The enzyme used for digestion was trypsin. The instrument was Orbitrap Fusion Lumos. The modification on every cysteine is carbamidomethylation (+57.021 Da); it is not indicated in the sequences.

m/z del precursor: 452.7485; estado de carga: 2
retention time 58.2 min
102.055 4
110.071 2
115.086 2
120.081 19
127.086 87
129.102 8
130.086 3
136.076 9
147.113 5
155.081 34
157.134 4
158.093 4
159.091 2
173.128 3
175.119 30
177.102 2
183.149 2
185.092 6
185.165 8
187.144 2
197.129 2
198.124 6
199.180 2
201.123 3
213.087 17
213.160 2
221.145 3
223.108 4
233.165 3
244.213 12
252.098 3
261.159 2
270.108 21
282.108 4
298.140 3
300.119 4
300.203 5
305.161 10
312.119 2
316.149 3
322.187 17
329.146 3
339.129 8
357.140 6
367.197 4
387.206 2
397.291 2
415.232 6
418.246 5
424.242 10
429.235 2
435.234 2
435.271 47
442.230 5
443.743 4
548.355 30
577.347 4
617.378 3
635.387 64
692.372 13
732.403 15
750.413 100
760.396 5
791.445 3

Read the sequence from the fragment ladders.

Precursor at m/z 452.7485 and 2+, hence neutral mass 903.482 Da.

We read the y series from the C-terminus, starting from water plus a proton (19.018):
y1 175.119: +156.101 = R
y2 322.187: +147.068 = F
y3 435.271: +113.084 = L/I
y4 548.355: +113.084 = L/I
y5 635.387: +87.032 = S
y6 750.413: +115.026 = D
Last y -> MH+ (whole peptide): 154.08 = a gap (could be G + P, in either order)

The b series is read from the N-terminus and starts from a proton (1.007):
b2 155.081: +154.074 = a gap (could be G + P, in either order)
b3 270.108: +115.027 = D
b4 357.140: +87.032 = S

What the steps support is <gap 154.074>DSLLFR; they leave the rest open. L stands for leucine or isoleucine, which have the same mass.

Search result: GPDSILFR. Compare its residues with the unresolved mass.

GP accounts for the 154.074 gap (calc. 154.074).
Calculated mass 903.481 Da; observed 903.482 Da.

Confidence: 0.99
Identified fragments: 750.413 [y6+], 127.086 [a2+], 635.387 [y5+], 435.271 [y3+], 155.081 [b2+], 175.119 [y1+], 548.355 [y4+], 270.108 [b3+], 120.081 [Imm-F], 322.187 [y2+], 213.087 [PD internal], 732.403 [y6-H2O+], 305.161 [y2-NH3+], 339.129 [b4-H2O+], 357.140 [b4+], 415.232 [y7-H2O++], 185.092 [PD-CO internal], 418.246 [y3-NH3+], 300.119 [PDS internal], 443.743 [p-H2O++], 282.108 [PDS-H2O internal], 367.197 [y6-NH3++], 158.093 [y1-NH3+], 316.149 [DSI internal], 201.123 [SI internal], 298.140 [DSI-H2O internal], 233.165 [LF-CO internal], 173.128 [SI-CO internal], 252.098 [b3-H2O+], 329.146 [a4+], 617.378 [y5-H2O+], 261.159 [LF internal], 429.235 [DSIL internal]